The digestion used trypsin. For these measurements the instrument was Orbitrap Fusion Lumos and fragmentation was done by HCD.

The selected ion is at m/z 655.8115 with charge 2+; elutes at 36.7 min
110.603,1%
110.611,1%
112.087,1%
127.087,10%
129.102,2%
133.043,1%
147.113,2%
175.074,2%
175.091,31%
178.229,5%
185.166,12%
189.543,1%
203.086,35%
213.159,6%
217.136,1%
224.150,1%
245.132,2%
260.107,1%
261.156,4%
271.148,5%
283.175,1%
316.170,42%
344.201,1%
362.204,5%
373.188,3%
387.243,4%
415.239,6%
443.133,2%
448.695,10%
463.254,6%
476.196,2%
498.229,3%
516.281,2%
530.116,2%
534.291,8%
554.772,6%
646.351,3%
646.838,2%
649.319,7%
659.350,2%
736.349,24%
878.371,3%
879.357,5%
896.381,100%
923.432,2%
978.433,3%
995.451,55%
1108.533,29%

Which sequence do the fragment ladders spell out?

The precursor is at m/z 655.8115, its charge is 2+, and its neutral mass is 1309.608 Da.

y series (read from the C-terminus; start 19.018, water plus a proton):
y1 147.113: +128.095 = K
y2 261.156: +114.043 = N
y3 362.204: +101.048 = T
y4 463.254: +101.050 = T
y5 534.291: +71.037 = A
y6 649.319: +115.028 = D
y7 736.349: +87.030 = S
y8 896.381: +160.032 = C(+57.02)
y9 995.451: +99.070 = V
y10 1108.533: +113.082 = L/I
Mass difference, last y ion to MH+: 202.08 = tentatively A + M, or T + T, order unknown

b series | from N-terminus | start H+ (1.007):
b2 203.086: +202.079 = tentatively A + M, or D + S, or T + T, order unknown
b3 316.170: +113.084 = L/I
b4 415.239: +99.069 = V

From these steps alone: <202.079>LVC(cam)SDATTNK. Read L as L or I.

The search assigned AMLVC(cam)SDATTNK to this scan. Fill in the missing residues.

202.079 Da is AM, whose residues add up to 202.078.
The whole peptide comes to 1309.601 Da, against 1309.608 measured.

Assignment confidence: 99%
Peaks accounted for:
y1: 147.11
y2: 261.16
y3: 362.20
y4: 463.25
y5: 534.29
y6: 649.32
y7: 736.35
y8: 896.38
y8++: 448.70
y9: 995.45
y9++: 498.23
y10: 1108.53
y10++: 554.77
b2: 203.09
b3: 316.17
b4: 415.24
y1-H2O: 129.10
y5-H2O: 516.28
y8-H2O: 878.37
y8-NH3: 879.36
y9-NH3: 978.43
a2: 175.09
a4: 387.24
internal-LV-CO: 185.17
internal-LV: 213.16
internal-ML-CO: 217.14
internal-ML: 245.13
internal-VC(cam): 260.11
internal-MLV: 344.20
imm C(cam): 133.04